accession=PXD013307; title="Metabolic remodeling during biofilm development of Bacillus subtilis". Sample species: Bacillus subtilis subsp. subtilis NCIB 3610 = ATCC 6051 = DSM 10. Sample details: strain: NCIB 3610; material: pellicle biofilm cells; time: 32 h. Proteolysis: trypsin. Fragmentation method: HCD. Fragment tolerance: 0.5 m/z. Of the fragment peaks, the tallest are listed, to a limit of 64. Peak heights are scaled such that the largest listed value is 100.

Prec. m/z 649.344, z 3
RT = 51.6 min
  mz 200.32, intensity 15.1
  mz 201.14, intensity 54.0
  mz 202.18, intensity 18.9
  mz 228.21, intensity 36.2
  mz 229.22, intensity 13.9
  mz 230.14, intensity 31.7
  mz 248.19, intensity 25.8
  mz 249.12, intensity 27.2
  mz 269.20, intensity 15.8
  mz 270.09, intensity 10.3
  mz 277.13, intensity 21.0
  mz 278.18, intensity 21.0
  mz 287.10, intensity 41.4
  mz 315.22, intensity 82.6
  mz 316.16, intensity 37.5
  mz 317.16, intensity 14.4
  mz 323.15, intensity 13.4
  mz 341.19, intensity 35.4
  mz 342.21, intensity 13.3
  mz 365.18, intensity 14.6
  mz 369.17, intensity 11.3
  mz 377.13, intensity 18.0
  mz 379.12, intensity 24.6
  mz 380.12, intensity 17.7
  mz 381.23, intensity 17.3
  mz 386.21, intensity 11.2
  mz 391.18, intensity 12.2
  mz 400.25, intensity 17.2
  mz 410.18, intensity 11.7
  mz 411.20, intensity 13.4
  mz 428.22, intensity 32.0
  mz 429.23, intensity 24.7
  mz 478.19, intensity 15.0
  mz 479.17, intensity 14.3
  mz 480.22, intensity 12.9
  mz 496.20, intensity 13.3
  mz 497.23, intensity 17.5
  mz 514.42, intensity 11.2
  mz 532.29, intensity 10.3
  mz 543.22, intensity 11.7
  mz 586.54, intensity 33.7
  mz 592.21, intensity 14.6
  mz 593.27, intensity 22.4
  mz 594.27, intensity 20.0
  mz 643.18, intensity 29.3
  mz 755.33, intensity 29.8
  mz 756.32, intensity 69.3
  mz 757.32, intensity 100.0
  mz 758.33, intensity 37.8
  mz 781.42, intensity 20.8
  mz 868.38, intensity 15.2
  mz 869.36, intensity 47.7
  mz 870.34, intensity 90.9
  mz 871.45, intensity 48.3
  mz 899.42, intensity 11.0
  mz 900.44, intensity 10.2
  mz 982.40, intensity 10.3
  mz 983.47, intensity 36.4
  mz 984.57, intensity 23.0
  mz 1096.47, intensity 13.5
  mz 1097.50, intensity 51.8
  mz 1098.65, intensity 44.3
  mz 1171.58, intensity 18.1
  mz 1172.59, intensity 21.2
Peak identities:
230.14	b2
287.10	b3
365.18	y3
369.17	b4-NH3
386.21	b4
478.19	y4
514.42	y11++
532.29	b5-NH3
543.22	y12++
586.54	y13++
643.18	y14++
757.32	b7-H2O
758.33	b7-H2O 13C
781.42	y16++
899.42	y9
1171.58	y13
Putative peptide: DNGVYLISGGAGGLGHIFAK - 0.99
Molecular formula: C88H136N24O26; Share of listed intensity explained: 24%; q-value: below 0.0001; Protein: Polyketide synthase PksN (pksN, O31782); Residues: 2177-2196; Stretches of unproven order: D1-N2, Y5-L6, G10-A11, G12-H16, F18-K20